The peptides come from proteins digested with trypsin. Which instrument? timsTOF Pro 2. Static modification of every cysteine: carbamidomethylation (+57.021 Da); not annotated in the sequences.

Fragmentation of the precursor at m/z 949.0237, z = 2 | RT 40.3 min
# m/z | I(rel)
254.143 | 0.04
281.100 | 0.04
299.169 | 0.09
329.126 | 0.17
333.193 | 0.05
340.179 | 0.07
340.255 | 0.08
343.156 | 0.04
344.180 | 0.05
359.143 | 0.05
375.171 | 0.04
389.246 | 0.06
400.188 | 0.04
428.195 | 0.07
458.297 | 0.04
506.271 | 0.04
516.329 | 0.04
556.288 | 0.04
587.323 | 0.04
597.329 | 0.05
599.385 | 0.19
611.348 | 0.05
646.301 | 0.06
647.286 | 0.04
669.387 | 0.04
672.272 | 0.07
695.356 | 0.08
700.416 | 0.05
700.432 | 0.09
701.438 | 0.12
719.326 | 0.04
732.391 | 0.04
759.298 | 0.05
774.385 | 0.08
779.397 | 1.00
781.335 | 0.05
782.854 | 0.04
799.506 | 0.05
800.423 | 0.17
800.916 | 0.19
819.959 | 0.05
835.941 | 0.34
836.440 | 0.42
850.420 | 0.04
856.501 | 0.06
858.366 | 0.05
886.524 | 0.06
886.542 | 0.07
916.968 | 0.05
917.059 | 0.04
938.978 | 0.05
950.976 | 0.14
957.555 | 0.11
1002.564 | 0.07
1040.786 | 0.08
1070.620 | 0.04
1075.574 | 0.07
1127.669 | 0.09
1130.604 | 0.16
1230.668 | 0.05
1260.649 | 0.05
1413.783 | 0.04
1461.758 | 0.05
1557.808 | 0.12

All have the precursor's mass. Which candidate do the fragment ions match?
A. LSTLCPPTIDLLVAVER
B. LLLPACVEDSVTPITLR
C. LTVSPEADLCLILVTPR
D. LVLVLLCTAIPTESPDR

B

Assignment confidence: high, 99%
Fragment annotation: internal PAC at 329.126 | b3 at 340.255 | y3 at 389.246 | internal PACV at 428.195 | y5 at 599.385 | y12^2+ at 695.356 | y6 at 700.432 | y14^2+ at 779.397 | y7 at 799.506 | y15^2+ at 835.941 | y15^2+ isotope at 836.440 | y8 at 886.542 | y10 at 1130.604 | y14 at 1557.808